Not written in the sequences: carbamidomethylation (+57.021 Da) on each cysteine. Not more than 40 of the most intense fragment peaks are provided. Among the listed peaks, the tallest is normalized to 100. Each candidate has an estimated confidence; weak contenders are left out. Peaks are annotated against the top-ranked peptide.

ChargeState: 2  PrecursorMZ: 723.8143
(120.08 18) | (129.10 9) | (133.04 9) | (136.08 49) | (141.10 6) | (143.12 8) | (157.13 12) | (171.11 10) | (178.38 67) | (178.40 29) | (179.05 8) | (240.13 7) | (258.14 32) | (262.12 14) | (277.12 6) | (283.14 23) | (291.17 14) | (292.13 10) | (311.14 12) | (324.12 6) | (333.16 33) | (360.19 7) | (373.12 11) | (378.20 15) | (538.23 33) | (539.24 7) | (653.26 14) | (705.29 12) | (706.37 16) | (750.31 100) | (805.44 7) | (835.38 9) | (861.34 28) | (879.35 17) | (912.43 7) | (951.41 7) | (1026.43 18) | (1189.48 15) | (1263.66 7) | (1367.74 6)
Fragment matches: -
Putative peptide: unassigned
Precursor neutral mass: 1445.614 Da

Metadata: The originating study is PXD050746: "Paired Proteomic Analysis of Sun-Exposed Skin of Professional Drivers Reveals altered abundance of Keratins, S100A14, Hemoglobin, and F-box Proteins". Organism: Homo sapiens. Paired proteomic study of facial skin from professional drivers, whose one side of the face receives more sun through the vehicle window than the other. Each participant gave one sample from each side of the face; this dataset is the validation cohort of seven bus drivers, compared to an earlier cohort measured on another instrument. Digestion enzyme: trypsin. How were the spectra acquired? On Orbitrap Fusion Lumos, using HCD.